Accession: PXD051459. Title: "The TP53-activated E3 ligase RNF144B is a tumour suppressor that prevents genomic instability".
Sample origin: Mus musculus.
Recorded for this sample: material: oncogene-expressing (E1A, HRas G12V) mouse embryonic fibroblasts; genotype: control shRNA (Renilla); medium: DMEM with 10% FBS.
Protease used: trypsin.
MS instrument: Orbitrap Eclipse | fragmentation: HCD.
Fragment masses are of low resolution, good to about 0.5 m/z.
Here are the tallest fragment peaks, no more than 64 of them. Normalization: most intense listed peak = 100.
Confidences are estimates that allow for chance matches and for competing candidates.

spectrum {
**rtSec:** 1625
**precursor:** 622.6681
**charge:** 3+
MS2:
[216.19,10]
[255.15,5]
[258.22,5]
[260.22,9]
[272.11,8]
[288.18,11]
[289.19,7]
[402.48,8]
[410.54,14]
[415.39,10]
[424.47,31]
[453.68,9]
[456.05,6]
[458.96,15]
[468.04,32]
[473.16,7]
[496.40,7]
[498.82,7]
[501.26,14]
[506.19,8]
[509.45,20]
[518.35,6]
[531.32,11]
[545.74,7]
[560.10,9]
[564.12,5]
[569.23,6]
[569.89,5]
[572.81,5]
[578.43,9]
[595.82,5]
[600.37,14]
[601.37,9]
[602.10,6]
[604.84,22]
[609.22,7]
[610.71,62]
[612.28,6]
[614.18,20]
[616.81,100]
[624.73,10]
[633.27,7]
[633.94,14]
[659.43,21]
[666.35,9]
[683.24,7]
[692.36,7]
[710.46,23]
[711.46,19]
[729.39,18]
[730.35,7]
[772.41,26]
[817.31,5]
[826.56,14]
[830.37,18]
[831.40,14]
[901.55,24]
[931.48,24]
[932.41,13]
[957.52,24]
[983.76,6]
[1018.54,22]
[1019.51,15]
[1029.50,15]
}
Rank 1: RPELLTHSTTEVTQPR selected as M+1
Assignment confidence: fairly confident
Matched intensity: 32%; Cleavages seen: 9 of 15; Precursor neutral mass: 1864.982 Da (M+1 peak)
Fragment matches:
  468.04 b(8)(2+)
  424.47 b(7)(2+)
  931.48 y(8)
  710.46 b(6)
  1018.54 y(9)
  830.37 y(7)
  729.39 y(6)
  458.96 b(8)-H2O(2+)
  1019.51 y(9) iso1
  600.37 y(5)
  501.26 y(4)
  932.41 y(8) iso1
  578.43 y(10)(2+)
  272.11 y(2)
  692.36 b(6)-H2O
  496.40 b(4)
  633.27 b(11)(2+)
  730.35 y(6) iso1
  518.35 b(9)(2+)
  255.15 y(2)-NH3